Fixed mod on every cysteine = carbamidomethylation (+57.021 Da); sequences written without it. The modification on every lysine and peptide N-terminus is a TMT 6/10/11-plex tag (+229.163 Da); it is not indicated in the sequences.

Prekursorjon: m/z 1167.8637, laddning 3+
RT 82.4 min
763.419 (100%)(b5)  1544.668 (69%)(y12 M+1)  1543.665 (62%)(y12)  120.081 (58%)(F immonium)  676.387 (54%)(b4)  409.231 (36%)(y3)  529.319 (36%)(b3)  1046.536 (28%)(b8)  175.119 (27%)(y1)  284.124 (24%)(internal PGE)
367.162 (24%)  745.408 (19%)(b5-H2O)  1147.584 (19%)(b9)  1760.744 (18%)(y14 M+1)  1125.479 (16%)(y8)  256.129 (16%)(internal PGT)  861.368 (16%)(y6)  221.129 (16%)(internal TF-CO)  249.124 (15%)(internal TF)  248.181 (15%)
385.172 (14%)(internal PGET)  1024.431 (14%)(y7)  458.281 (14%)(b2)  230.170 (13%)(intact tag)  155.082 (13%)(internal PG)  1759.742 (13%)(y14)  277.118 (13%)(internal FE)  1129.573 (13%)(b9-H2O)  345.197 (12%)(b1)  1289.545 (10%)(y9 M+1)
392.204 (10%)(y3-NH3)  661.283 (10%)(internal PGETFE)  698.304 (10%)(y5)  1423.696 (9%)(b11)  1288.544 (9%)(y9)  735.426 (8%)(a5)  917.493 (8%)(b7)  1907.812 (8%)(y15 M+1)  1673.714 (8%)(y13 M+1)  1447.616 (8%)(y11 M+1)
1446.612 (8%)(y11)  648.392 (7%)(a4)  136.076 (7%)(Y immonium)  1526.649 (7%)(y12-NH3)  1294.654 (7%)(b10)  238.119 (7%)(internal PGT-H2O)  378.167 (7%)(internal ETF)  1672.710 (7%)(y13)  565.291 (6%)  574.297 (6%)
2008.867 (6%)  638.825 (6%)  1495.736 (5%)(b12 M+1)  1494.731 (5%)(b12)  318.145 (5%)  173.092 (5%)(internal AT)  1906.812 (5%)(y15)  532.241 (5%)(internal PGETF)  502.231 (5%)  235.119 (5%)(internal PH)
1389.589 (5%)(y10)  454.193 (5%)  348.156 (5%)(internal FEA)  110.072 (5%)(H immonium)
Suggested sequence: DLAFSPGETFEATFSEPGTYTYYCEPHR (0.99)
Modifications: only the fixed ones
Molecular formula: C156[13C]4H222N35[15N]O51S
Monoisotopic mass: 3500.5710 Da
Precursor mass error: -0.5 ppm
Bond coverage: 24 of 27
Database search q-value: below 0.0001
Source protein: Plastocyanin (petE, P55020)
Organism: Synechococcus elongatus
Precursor neutral mass: 3500.569 Da
Order taken from the database: P6-G7, C24-E25, P26-H27

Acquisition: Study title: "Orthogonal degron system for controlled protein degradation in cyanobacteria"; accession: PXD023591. Source species: Synechococcus elongatus PCC 7942 = FACHB-805. Conditions of this sample: strain: PCC 7942; method: TMT labelling, nanoLC-MS/MS Q Exactive HF-X, HCD DDA; mixed conditions: uninduced, 2 h induced, 4 h induced degron system (3 replicates each). Digestion of the proteins employed trypsin.